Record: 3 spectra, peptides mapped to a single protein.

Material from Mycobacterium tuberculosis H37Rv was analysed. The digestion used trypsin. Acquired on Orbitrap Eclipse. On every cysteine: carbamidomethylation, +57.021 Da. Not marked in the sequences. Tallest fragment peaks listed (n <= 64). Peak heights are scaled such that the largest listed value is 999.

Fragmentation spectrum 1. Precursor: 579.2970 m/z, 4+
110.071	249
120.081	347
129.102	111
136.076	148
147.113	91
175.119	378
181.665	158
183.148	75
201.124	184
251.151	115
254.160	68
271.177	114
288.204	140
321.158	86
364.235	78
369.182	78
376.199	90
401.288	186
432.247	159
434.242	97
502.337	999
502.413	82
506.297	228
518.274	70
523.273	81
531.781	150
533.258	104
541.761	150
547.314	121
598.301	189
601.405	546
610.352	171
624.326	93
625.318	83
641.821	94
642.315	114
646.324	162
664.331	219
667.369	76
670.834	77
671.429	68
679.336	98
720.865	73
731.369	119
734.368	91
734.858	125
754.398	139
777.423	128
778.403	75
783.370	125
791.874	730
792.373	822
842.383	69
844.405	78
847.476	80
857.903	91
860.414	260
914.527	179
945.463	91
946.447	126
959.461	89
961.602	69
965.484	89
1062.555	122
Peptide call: RPNGQAFSSHLSGQDMVTLLR, 99%
Ions assigned: 110.071 [imm(H)]; 120.081 [imm(F)]; 175.119 [y1]; 201.124 [LS internal]; 251.151 [HL internal]; 254.160 [b2]; 271.177 [y2-NH3]; 288.204 [y2]; 401.288 [y3]; 502.337 [y4]; 541.761 [b10(2+)]; 598.301 [b11(2+)]; 601.405 [y5]; 624.326 [b6]; 641.821 [b12(2+)]; 734.368 [b14(2+)]; 783.370 [b15-NH3(2+)]; 791.874 [b15(2+)]; 792.373 [b15(2+) M+1]; 847.476 [y7]; 945.463 [b9]; 965.484 [y18-NH3(2+)]

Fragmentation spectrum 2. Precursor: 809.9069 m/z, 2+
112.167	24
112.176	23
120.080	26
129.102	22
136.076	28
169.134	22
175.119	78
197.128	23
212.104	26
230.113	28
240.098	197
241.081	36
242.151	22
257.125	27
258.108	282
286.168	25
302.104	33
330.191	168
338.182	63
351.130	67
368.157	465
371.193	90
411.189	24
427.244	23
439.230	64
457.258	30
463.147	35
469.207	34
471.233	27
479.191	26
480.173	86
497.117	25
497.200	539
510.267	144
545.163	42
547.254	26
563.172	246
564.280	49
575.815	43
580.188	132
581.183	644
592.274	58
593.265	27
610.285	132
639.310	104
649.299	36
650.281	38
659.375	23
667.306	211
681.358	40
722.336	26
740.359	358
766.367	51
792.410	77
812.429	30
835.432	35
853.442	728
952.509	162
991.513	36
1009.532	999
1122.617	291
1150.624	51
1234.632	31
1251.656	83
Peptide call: [Gln->pyro-Glu]-QQQELGVLTEATYR, 99%
Ions assigned: 136.076 [imm(Y)]; 175.119 [y1]; 212.104 [a2]; 230.113 [QE-CO internal]; 240.098 [b2]; 257.125 [QQ internal]; 258.108 [QE internal]; 338.182 [y2]; 351.130 [b3-NH3]; 368.157 [b3]; 371.193 [QEL internal]; 439.230 [y3]; 469.207 [a4]; 479.191 [b4-H2O]; 480.173 [b4-NH3]; 497.200 [b4]; 510.267 [y4]; 592.274 [b5-H2O]; 610.285 [b5]; 639.310 [y5]; 649.299 [b6-H2O]; 650.281 [b6-NH3]; 667.306 [b6]; 681.358 [y12-H2O(2+)]; 740.359 [y6]; 766.367 [b7]; 835.432 [y7-H2O]; 853.442 [y7]; 952.509 [y8]; 991.513 [y9-H2O]; 1009.532 [y9]; 1122.617 [y10]; 1234.632 [y11-NH3]; 1251.656 [y11]

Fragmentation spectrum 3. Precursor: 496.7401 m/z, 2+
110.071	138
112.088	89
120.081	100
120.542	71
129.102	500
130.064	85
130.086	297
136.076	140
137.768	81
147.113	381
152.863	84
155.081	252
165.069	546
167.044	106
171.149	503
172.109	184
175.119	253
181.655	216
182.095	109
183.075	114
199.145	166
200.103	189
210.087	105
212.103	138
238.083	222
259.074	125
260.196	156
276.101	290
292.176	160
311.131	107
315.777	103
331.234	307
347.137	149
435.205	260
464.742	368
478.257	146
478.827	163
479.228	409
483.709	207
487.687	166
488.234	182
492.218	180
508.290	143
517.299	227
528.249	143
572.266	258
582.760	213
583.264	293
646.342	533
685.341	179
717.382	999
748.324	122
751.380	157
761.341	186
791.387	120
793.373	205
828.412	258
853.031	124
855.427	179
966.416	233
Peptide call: M[Oxidation]QAEADALK, 99%
Ions assigned: 129.102 [y1-H2O]; 130.086 [y1-NH3]; 147.113 [y1]; 212.103 [b2-CH4SO]; 259.074 [b2-NH3]; 260.196 [y2]; 276.101 [b2]; 331.234 [y3]; 347.137 [b3]; 464.742 [prec-CH4SO(2+)]; 517.299 [y5]; 646.342 [y6]; 717.382 [y7]; 828.412 [y8-NH3]

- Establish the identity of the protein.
  Encapsulin nanocompartment protein Rv1762c (Rv1762c, O06797).

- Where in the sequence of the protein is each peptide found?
  QQQELGVLTEATYR (61-74), MQAEADALK (83-91), RPNGQAFSSHLSGQDMVTLLR (132-152).

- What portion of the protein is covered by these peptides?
  The protein has 262 residues and they cover 44 of them (17%).